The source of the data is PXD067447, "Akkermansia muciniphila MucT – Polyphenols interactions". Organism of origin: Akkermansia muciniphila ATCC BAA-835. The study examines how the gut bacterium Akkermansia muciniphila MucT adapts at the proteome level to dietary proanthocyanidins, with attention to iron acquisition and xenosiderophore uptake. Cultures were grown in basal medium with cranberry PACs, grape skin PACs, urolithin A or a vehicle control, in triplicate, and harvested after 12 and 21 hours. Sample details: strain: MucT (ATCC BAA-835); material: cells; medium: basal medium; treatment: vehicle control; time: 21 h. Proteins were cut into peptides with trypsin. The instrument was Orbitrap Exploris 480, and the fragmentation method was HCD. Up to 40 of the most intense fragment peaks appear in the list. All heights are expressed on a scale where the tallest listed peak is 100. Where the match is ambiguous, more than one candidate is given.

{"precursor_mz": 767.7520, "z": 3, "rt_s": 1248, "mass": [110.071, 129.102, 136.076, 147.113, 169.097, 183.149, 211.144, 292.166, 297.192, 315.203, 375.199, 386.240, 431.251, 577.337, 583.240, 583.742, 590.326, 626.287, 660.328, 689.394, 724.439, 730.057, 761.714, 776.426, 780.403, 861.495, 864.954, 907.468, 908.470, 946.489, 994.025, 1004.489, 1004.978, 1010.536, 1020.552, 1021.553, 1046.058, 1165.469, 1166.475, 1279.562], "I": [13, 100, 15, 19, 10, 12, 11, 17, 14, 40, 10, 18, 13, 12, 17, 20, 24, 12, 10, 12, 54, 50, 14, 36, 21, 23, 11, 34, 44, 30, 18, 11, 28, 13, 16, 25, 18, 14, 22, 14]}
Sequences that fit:
  LPAKYDGFAVSYKHPAAVAPAK (90%)
Molecular formula: C109H165N27O28
Matched intensity: 55%
Backbone bonds with an ion: 10 of 21
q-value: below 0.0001
Protein match: Tetratricopeptide repeat protein (Amuc_0543, B2UP11)
Residues: 306-327
Protein's organism: Akkermansia muciniphila
Neutral mass: 2300.234 Da
Interpreted peaks:
| m/z | ion |
|---|---|
| 110.071 | immonium H |
| 129.102 | y(1)-H2O |
| 136.076 | immonium Y |
| 147.113 | y(1) |
| 183.149 | a(2) |
| 211.144 | b(2) |
| 297.192 | y(3)-H2O |
| 315.203 | y(3) |
| 386.240 | y(4) |
| 431.251 | y(9)++ |
| 724.439 | y(8) |
| 730.057 | y(21)+++ |
| 780.403 | b(14)-H2O++ |
| 861.495 | y(9) |
| 864.954 | y(17)++ |
| 946.489 | y(18)++ |
| 994.025 | b(19)++ |
| 1010.536 | y(19)++ |
| 1046.058 | y(20)++ |
Likely also present: YKNTDQGENDIIMSVSKNGGK, charge 3, m/z 766.71; its peaks: b(2) 292.166, y(4) 375.199, y(6) 590.326, y(7) 689.394, y(8) 776.426, y(9) 907.468, y(10) 1020.552, b(10) 1165.469